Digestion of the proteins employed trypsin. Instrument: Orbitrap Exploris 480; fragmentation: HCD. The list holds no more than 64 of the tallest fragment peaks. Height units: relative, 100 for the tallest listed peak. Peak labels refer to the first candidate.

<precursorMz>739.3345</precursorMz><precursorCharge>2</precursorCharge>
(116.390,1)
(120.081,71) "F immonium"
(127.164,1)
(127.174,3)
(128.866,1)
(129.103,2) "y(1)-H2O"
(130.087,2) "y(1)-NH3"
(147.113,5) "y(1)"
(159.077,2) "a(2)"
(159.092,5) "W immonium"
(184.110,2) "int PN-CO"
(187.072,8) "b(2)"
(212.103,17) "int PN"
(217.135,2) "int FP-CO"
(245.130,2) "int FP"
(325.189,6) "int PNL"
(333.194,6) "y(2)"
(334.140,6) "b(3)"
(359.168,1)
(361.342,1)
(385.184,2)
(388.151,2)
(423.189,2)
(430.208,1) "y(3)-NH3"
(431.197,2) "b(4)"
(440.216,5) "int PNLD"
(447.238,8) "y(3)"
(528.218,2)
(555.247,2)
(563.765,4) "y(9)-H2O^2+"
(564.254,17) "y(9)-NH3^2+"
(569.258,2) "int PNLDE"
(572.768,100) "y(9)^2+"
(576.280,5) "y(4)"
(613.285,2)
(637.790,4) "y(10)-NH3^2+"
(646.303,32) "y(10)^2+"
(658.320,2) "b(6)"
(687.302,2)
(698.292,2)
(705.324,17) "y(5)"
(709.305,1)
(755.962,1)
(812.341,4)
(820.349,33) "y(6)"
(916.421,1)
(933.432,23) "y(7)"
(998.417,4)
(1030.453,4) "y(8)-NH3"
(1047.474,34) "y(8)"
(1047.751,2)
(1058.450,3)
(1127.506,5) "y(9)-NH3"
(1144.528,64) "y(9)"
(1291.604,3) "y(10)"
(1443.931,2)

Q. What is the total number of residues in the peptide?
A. Peptide length = 12 residues.

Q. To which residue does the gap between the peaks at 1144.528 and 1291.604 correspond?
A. They sit 147.076 apart, and that matches phenylalanine (F) (residue mass 147.068).

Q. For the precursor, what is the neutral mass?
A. Subtract 1.00728 from the m/z and multiply the result by 2: 1476.654 Da.

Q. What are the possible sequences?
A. ADFPNLDEENWK - almost certain

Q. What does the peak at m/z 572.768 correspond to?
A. mz=572.768; ion=y(9)^2+; description=the last 9 residues (PNLDEENWK), charge 2+